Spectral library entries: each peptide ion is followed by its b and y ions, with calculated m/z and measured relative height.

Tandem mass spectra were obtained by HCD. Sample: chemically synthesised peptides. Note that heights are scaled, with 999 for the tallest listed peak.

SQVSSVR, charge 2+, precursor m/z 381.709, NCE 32
175.119	200	y(1)
216.098	360	b(2)
274.187	20	y(2)
315.166	10	b(3)
361.219	70	y(3)
448.251	500	y(4)
547.320	999	y(5)
675.378	10	y(6)

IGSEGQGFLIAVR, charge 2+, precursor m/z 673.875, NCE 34
171.113	254	b(2)
175.119	370	y(1)
258.145	148	b(3)
274.187	111	y(2)
345.224	400	y(3)
387.187	38	b(4)
458.309	250	y(4)
571.393	322	y(5)
572.267	16	b(6)
718.461	222	y(6)
775.482	999	y(7)
776.357	24	b(8)
889.441	14	b(9)
903.541	283	y(8)
960.562	937	y(9)
1073.563	11	b(11)
1089.605	191	y(10)
1176.637	155	y(11)
1233.659	490	y(12)

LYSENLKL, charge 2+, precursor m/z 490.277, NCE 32
132.102	120	y(1)
260.197	613	y(2)
277.155	173	b(2)
364.187	13	b(3)
373.281	93	y(3)
424.729	27	b(7)(2+)
433.735	27	y(7)(2+)
487.324	120	y(4)
607.272	120	b(5)
616.366	67	y(5)
703.398	999	y(6)
848.451	93	b(7)
866.462	413	y(7)